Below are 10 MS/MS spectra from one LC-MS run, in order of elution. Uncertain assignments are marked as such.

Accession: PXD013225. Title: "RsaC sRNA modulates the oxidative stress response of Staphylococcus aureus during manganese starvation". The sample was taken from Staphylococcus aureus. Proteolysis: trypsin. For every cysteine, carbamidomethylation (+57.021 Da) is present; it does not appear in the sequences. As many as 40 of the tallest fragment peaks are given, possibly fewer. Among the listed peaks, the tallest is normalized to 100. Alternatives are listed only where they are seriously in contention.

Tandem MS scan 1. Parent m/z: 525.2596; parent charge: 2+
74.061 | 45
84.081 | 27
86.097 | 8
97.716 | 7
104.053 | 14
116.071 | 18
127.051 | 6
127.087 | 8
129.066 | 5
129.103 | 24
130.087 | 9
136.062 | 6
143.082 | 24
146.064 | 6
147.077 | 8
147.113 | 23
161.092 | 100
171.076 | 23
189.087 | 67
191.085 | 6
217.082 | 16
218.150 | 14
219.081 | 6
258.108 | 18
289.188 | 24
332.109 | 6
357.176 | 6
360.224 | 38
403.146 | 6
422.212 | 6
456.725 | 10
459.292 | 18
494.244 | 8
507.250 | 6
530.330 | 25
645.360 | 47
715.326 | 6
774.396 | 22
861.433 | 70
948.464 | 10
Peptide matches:
#1 TSSEDAVAAAK	confident, 99%
Error: +0.9 ppm; Explained intensity: 84%; Protein match: Large ribosomal subunit protein uL10 (rplJ, P66048); Neutral mass: 1048.505 Da
Fragment matches:
m/z 161.09: a2
m/z 861.43: y9
m/z 189.09: b2
m/z 645.36: y7
m/z 74.06: a1
m/z 360.22: y4
m/z 84.08: immonium K-NH3
m/z 530.33: y6
m/z 289.19: y3
m/z 143.08: internal-AA
m/z 129.10: y1-H2O
m/z 171.08: b2-H2O
m/z 147.11: y1
m/z 774.40: y8
m/z 459.29: y5
m/z 258.11: b3-H2O
m/z 217.08: internal-SE
m/z 218.15: y2
m/z 948.46: y10
m/z 130.09: y1-NH3
m/z 403.15: internal-SEDA
m/z 422.21: y9-H2O^2
m/z 357.18: internal-DAVA
m/z 332.11: internal-SED

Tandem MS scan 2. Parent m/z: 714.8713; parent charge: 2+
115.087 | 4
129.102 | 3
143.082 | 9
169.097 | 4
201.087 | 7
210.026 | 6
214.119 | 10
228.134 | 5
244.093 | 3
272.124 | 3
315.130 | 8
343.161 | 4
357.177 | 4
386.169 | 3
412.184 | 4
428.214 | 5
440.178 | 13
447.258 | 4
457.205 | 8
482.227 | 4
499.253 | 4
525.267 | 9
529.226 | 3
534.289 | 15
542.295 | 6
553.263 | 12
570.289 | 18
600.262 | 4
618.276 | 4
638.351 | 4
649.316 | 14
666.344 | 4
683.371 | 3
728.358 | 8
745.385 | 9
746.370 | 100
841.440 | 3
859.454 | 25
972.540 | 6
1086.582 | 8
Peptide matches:
#1 AAAENIIPN(+0.98)STGAAK	confident, 99%
Error: +1.7 ppm; Explained intensity: 86%; Neutral mass: 1427.728 Da
Fragment matches:
m/z 746.37: y8
m/z 859.45: y9
m/z 570.29: b6
m/z 534.29: y6
m/z 649.32: y7
m/z 440.18: b5-NH3
m/z 553.26: b6-NH3
m/z 214.12: b3
m/z 143.08: b2
m/z 315.13: internal-AEN
m/z 1086.58: y11
m/z 728.36: y8-H2O
m/z 457.21: b5
m/z 201.09: internal-AE
m/z 972.54: y10
m/z 542.30: a6
m/z 428.21: internal-AENI
m/z 228.13: internal-NI
m/z 343.16: b4
m/z 357.18: internal-ENI
m/z 447.26: y5
m/z 666.34: b7-NH3
m/z 115.09: a2
m/z 244.09: internal-EN
m/z 683.37: b7
m/z 386.17: internal-AAEN
m/z 841.44: y9-H2O
m/z 272.12: internal-AAE
m/z 529.23: internal-PN(+0.98)STGA
m/z 129.10: y1-H2O

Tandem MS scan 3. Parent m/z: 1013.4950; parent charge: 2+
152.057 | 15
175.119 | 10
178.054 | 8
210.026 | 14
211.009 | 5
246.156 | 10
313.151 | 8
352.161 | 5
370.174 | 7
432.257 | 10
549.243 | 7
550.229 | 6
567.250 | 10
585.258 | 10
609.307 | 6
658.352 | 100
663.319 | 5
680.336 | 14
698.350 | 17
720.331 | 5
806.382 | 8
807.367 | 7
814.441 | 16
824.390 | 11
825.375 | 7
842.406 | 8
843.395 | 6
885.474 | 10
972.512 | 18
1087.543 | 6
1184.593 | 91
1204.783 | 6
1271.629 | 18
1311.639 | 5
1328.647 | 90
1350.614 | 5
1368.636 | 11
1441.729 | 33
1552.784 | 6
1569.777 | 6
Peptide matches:
#1 AGSGPSQLGSPDSAGVPESVAR	confident, 99%
Error: -0.4 ppm; Explained intensity: 84%; Protein match: Glutamate-1-semialdehyde 2,1-aminomutase 2 (hemL2, Q99T15); Neutral mass: 2024.975 Da
Fragment matches:
m/z 658.35: y6
m/z 1184.59: y12
m/z 1328.65: y14
m/z 1441.73: y15
m/z 1271.63: y13
m/z 972.51: y10
m/z 698.35: b8
m/z 814.44: y8
m/z 680.34: b8-H2O
m/z 1368.64: b16
m/z 824.39: b10-H2O
m/z 567.25: b7-H2O
m/z 246.16: y2
m/z 885.47: y9
m/z 585.26: b7
m/z 432.26: y4
m/z 175.12: y1
m/z 842.41: b10
m/z 313.15: internal-PSQ
m/z 370.17: b5
m/z 825.38: b10-NH3
m/z 1569.78: y16
m/z 1552.78: y16-NH3
m/z 1087.54: y11
m/z 1350.61: b16-H2O
m/z 1311.64: y14-NH3
m/z 352.16: b5-H2O

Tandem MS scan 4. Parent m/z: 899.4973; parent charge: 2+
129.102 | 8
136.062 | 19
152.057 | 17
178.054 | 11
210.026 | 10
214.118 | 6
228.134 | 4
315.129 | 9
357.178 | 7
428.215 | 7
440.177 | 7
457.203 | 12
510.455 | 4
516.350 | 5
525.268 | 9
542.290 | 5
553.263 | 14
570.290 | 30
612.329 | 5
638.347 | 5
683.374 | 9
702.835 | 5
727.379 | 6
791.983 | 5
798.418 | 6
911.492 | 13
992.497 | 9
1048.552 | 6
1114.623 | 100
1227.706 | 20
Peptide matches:
#1 AAAENIIPNSTGAAKAIGK as its M+1 isotope	probable, 90%
Explained intensity: 65%; Neutral mass: 1796.980 Da (M+1 peak)
Fragment matches:
m/z 1114.62: y12
m/z 570.29: b6
m/z 1227.71: y13
m/z 553.26: b6-NH3
m/z 457.20: b5
m/z 315.13: internal-AEN
m/z 683.37: b7
m/z 129.10: y1-H2O
m/z 428.22: internal-AENI
m/z 357.18: internal-ENI
m/z 440.18: b5-NH3
m/z 214.12: b3
m/z 516.35: y5
m/z 542.29: a6
m/z 228.13: internal-NI

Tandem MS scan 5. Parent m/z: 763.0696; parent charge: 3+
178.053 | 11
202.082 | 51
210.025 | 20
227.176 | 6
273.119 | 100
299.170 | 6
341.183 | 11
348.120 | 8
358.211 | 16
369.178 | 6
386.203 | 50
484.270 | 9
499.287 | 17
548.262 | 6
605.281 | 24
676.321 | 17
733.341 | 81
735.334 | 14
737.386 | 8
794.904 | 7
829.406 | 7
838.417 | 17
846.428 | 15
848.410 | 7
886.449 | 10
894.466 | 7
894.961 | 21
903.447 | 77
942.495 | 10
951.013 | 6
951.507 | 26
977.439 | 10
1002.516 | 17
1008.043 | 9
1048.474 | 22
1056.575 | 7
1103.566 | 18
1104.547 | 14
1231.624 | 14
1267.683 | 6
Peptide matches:
#1 SNAIILSN(+0.98)NKQTVGIGAGQMNR	probable, 90%
#2 SNAIILSNN(+0.98)KQTVGIGAGQMNR	unlikely, 5%
Localization is not certain.
Error: +5.2 ppm; Explained intensity: 82%; Protein match: Bifunctional purine biosynthesis protein PurH (purH, P67543); Neutral mass: 2286.187 Da
Fragment matches (best match):
m/z 273.12: b3
m/z 733.34: y7
m/z 903.45: y9
m/z 202.08: b2
m/z 386.20: b4
m/z 951.51: y18^2
m/z 605.28: y5
m/z 894.96: y17^2
m/z 1103.57: y11
m/z 838.42: y16^2
m/z 676.32: y6
m/z 1002.52: y10
m/z 499.29: b5
m/z 358.21: a4
m/z 846.43: y8
m/z 1231.62: y12
m/z 942.50: y18-H2O^2
m/z 886.45: y17-NH3^2
m/z 1008.04: y19^2
m/z 737.39: y14^2
m/z 794.90: y15^2
m/z 829.41: y8-NH3
m/z 1056.58: b10
m/z 227.18: internal-II
m/z 369.18: b4-NH3
m/z 299.17: internal-NAI
m/z 1267.68: b12-H2O
m/z 548.26: y4

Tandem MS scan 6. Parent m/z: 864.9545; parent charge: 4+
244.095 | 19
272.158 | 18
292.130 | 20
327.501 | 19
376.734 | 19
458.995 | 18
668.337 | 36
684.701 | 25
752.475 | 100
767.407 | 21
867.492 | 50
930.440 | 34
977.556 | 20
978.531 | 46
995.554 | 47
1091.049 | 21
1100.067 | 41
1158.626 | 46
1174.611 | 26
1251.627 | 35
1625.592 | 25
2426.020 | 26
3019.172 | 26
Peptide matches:
#1 ATTEQAKAEVKNPTQNISGTQVYQDPAIVQPK as its M+2 isotope	possible, 50%
Neutral mass: 3455.789 Da (M+2 peak)
Fragment matches:
m/z 752.48: y7
m/z 867.49: y8
m/z 995.55: y9
m/z 978.53: y9-NH3
m/z 1158.63: y10
m/z 930.44: b9
m/z 1091.05: b21-NH3^2
m/z 292.13: internal-YQ
m/z 977.56: y9-H2O
m/z 376.73: y7^2
m/z 244.10: internal-QD

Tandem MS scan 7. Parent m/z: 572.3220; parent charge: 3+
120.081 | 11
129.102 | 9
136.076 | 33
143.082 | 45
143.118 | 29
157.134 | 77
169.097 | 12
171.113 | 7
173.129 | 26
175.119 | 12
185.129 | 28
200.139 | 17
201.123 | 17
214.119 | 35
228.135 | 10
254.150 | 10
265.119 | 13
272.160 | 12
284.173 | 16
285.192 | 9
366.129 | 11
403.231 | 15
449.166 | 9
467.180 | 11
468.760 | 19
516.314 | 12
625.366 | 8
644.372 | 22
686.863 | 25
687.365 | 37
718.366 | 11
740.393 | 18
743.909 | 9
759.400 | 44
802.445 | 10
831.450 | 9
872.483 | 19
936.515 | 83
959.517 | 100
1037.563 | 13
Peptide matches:
#1 NLIPTVIETTNRGER as its M+2 isotope	possible, 45%
Neutral mass: 1713.944 Da (M+2 peak)
Fragment matches:
m/z 687.37: y12^2 13C
m/z 686.86: y12^2
m/z 200.14: a2
m/z 175.12: y1
m/z 228.14: b2

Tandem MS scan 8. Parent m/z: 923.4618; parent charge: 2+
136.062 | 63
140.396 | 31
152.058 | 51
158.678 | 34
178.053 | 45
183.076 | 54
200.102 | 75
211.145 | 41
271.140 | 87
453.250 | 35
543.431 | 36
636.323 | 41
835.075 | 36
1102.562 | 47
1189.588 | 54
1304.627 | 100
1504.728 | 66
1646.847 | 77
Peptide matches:
#1 AQAASLDSEQMRPLVVM	probable, 90%
Error: -1.8 ppm; Explained intensity: 62%; Neutral mass: 1844.909 Da
Fragment matches:
m/z 1304.63: y11
m/z 271.14: b3
m/z 1646.85: y15
m/z 200.10: b2
m/z 1504.73: y13
m/z 1189.59: y10
m/z 183.08: b2-NH3
m/z 1102.56: y9
m/z 211.15: internal-PL

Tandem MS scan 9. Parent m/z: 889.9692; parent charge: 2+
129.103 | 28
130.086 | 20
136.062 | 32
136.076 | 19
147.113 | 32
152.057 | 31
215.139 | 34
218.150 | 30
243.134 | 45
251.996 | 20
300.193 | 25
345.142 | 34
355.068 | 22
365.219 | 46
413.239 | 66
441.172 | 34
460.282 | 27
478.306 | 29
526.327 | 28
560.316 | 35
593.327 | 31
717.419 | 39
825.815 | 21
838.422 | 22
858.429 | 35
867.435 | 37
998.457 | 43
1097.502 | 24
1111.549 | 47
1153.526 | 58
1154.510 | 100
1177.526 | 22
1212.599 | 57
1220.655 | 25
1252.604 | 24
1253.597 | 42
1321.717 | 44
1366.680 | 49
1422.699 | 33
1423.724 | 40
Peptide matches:
#1 LSVILVGN(+0.98)DGASQSYVR	likely, 80%
Neutral mass: 1777.924 Da
Fragment matches:
m/z 1154.51: y11
m/z 1366.68: y13
m/z 1253.60: y12
m/z 867.44: y8
m/z 300.19: b3
m/z 1097.50: y10
m/z 136.08: immonium Y

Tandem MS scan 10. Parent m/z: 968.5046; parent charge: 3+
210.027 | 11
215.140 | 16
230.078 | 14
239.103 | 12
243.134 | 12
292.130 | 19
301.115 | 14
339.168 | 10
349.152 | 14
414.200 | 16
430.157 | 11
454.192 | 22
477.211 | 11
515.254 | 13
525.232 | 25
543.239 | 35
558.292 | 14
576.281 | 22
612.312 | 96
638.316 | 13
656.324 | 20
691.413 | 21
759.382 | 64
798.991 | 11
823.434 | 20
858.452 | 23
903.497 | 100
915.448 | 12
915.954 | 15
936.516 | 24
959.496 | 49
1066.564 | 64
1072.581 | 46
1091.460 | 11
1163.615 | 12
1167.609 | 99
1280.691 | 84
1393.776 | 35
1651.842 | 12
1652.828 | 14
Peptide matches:
#1 LMEVKQTESNIDIDNVLTVFPPENR as its M+2 isotope	likely, 80%
Neutral mass: 2902.492 Da (M+2 peak)
Fragment matches:
m/z 612.31: y5
m/z 759.38: y6
m/z 959.50: b8
m/z 1072.58: y9
m/z 858.45: y7
m/z 915.95: b16^2 13C
m/z 515.25: y4
m/z 915.45: b16^2